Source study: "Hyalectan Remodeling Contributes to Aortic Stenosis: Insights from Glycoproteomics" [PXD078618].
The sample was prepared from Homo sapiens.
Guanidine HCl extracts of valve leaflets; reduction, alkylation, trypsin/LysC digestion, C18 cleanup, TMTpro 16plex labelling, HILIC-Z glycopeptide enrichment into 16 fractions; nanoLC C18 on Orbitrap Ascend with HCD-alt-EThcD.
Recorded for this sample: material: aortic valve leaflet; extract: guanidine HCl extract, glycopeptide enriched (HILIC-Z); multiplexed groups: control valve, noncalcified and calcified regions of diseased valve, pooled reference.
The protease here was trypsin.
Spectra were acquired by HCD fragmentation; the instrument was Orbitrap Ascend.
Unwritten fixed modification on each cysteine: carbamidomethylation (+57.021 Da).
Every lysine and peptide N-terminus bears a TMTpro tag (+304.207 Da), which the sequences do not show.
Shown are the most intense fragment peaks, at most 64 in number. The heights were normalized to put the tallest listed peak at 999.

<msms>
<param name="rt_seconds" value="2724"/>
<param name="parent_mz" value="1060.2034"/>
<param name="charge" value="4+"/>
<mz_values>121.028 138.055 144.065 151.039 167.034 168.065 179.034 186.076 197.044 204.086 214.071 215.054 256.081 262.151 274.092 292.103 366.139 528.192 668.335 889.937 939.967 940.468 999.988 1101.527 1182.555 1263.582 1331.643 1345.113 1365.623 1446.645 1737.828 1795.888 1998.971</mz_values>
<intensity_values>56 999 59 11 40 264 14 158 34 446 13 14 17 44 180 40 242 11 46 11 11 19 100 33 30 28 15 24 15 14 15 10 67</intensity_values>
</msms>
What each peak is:
262.151	y2+ +SR
668.335	y6+
1101.527	y10+
138.055	oxonium HexNAc fragment
144.065	oxonium HexNAc fragment
168.065	oxonium HexNAc-2H2O
186.076	oxonium HexNAc-H2O
204.086	oxonium HexNAc
366.139	oxonium HexHexNAc
528.192	oxonium Hex2HexNAc
999.988	Y1++
1182.555	Y3++
1263.582	Y4++
1795.888	Y0+
1998.971	Y1+
Peptide: FENQTGFPPPDSR, glycosylated (about 2442 Da of glycan, composition uncertain)
Conf.: high
Measured neutral mass: 4236.784 Da